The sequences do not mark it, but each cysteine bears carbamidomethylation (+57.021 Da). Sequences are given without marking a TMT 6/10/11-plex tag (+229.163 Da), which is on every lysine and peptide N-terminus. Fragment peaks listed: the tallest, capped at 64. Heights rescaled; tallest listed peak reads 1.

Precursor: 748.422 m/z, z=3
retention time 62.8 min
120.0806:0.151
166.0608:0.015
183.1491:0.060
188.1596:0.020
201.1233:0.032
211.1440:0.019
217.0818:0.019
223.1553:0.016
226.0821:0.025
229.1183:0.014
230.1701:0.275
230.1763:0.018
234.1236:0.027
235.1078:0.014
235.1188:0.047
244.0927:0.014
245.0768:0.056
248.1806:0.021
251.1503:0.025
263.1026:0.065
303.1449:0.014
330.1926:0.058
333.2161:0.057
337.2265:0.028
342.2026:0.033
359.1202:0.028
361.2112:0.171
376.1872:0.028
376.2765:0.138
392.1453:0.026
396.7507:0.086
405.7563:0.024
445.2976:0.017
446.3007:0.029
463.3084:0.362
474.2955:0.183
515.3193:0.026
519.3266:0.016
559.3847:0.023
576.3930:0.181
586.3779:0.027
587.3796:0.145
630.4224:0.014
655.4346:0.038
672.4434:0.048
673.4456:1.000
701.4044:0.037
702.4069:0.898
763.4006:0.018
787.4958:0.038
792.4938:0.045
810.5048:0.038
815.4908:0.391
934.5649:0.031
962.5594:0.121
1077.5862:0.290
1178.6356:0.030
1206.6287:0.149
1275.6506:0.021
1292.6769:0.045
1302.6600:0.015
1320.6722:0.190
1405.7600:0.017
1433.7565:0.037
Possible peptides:
1. MLLDIFDENLHPLSK, very strong
Molecular formula: C97[13C]8H169N21[15N]2O28S
Calculated monoisotopic mass: 2242.2437 Da
Bond coverage: 14 of 14
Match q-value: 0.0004
Measured neutral mass: 2242.244 Da
Order not shown by the fragments: none
Explained peaks: 120.0806 [imm(F)], 183.1491 [int PL-CO], 201.1233 [int LS], 211.1440 [int PL], 217.0818 [int DE-CO], 223.1553 [y2-H2O^2], 226.0821 [int EN-H2O], 229.1183 [int LD], 230.1701 [intact tag], 235.1078 [int FD-CO], 235.1188 [int HP], 244.0927 [int EN], 245.0768 [int DE], 251.1503 [int LH], 263.1026 [int FD], 333.2161 [a1], 337.2265 [y4^2], 342.2026 [int LLD], 359.1202 [int DEN], 361.2112 [b1], 376.1872 [int DIF], 376.2765 [y1], 392.1453 [int FDE], 396.7507 [y5-H2O^2], 405.7563 [y5^2], 445.2976 [y2-H2O], 446.3007 [a2], 463.3084 [y2], 474.2955 [b2], 559.3847 [a3], 576.3930 [y3], 587.3796 [b3], 655.4346 [y4-H2O], 673.4456 [y4], 702.4069 [b4], 787.4958 [a5], 792.4938 [y5-H2O], 810.5048 [y5], 815.4908 [b5], 934.5649 [a6], 962.5594 [b6], 1077.5862 [b7], 1178.6356 [a8], 1206.6287 [b8], 1292.6769 [a9], 1302.6600 [b9-H2O], 1320.6722 [b9], 1405.7600 [a10], 1433.7565 [b10]

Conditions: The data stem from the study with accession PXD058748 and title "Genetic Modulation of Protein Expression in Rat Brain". The sample material stems from Rattus norvegicus. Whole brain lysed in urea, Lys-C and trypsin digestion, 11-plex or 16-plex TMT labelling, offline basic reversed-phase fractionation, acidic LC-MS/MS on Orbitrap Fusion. Experimental condition: material: whole brain. Enzyme: trypsin. Acquired on Orbitrap Fusion with HCD.